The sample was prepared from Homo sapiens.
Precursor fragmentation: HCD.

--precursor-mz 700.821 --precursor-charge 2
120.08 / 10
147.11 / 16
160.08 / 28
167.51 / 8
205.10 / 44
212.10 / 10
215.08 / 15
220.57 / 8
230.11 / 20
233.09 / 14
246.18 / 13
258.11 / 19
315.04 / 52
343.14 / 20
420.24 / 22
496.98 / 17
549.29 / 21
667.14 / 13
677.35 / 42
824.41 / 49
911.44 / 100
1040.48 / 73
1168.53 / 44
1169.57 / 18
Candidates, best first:
1. MTQESFQESSVK: high
Calculated mass: 1399.6289 Da | Bond coverage: 9 of 11 | Protein match: SUN domain-containing protein 2 (SUN2, Q9UH99) | Position in protein: 398-409 | Organism: Homo sapiens | Observed mass: 1399.627 Da | Order not shown by the fragments: M1-T2
Fragment annotation:
120.08	imm(F)
147.11	y1+
205.10	a2+
212.10	int TQ-H2O
215.08	b2-H2O+
230.11	int TQ
233.09	b2+
246.18	y2+
258.11	int QE
343.14	b3-H2O+
420.24	y4+
549.29	y5+
677.35	y6+
824.41	y7+
911.44	y8+
1040.48	y9+
1168.53	y10+